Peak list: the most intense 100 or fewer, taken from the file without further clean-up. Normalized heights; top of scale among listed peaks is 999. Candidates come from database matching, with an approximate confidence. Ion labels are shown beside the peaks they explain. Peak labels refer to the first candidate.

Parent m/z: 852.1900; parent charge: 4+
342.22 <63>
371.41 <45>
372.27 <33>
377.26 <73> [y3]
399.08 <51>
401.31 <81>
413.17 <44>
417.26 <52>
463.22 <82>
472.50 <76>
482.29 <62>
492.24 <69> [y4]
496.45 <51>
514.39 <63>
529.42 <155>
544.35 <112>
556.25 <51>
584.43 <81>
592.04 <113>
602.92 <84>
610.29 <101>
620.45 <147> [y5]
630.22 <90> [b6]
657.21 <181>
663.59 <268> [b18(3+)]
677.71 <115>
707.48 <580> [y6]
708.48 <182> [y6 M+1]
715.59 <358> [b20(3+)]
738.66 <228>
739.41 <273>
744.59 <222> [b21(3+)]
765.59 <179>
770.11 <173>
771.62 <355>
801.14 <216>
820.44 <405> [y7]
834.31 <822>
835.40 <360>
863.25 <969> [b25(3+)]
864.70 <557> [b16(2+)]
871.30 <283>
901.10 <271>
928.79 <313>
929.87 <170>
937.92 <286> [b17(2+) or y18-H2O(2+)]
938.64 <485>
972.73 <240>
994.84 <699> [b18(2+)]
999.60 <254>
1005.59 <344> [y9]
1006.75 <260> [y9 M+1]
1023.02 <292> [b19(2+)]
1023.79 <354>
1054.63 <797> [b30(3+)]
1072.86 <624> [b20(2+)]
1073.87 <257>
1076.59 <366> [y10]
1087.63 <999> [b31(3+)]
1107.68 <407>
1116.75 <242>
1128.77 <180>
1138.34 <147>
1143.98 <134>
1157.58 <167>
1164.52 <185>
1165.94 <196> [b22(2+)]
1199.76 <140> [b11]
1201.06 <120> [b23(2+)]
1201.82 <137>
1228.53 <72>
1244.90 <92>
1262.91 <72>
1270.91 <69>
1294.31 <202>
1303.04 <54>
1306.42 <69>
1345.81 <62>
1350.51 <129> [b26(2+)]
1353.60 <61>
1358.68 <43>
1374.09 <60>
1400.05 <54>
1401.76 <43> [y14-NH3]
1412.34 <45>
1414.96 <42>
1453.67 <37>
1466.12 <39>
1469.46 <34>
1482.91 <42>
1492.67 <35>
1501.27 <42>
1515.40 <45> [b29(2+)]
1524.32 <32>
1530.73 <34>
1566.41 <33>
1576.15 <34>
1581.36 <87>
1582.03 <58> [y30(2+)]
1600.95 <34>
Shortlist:
  DKIEGSLEEVVKDADVFIGVSVANALSQDMVK [very strong]
PTMs: none | Elemental formula: C148H245N37O52S | Precursor error: -2.2 ppm | Backbone bonds with an ion: 17 of 31 | Protein match: NADP-dependent malic enzyme, malate dehydrogenase (maeB, A0A0H3K8Z1) | Residues: 242-273 | Order not fixed by the main ion series: D1-K2, I3-S6, L7-V11, K12-V16, F17-I18, N24-A25

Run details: Species sampled: Staphylococcus aureus subsp. aureus str. Newman. Conditions of this sample: strain: Newman; material: cells; medium: chemically defined medium without methionine; treatment: methionine addition after methionine deprivation; dose: 10 mM methionine. The digestion used trypsin. Fragments were measured at unit resolution, so match them within 0.5 m/z.